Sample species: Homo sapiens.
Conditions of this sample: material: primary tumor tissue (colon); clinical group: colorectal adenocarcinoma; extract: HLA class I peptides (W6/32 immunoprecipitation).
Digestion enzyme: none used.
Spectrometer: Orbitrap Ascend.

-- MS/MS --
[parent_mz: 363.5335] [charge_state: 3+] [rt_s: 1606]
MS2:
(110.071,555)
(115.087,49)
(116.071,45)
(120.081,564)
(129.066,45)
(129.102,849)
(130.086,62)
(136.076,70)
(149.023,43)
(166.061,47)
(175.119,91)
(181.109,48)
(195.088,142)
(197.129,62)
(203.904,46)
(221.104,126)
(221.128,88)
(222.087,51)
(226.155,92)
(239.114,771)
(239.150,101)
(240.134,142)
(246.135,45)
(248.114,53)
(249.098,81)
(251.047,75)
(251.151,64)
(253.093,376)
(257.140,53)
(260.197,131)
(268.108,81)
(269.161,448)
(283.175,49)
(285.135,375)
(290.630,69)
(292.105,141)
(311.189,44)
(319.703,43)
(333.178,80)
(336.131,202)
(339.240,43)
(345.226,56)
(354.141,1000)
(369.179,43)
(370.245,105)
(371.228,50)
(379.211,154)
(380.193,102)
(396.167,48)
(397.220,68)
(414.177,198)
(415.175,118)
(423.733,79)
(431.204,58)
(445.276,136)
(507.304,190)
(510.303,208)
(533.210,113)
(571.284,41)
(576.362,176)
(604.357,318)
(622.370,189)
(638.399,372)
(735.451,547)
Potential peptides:
- THDPKLQHL, 0.99
Precursor mass error: +1.1 ppm | Explained intensity: 53% | Bonds covered: 6 of 8 | Source protein: Transforming acidic coiled-coil-containing protein 2 (TACC2, O95359) | Residues: 1803-1811 | Organism: Homo sapiens | Neutral mass: 1087.579 Da
Interpreted peaks:
110.071	immonium H
221.104	b2-H2O
226.155	internal PK
239.114	b2
251.151	y2-H2O
253.093	internal HD
269.161	y2
311.189	y5-NH3 2+
319.703	y5 2+
336.131	b3-H2O
339.240	internal PKL
354.141	b3
370.245	internal KLQ
379.211	y3-H2O
380.193	y3-NH3
397.220	y3
507.304	internal KLQH
510.303	y4
604.357	internal PKLQH
638.399	y5
735.451	y6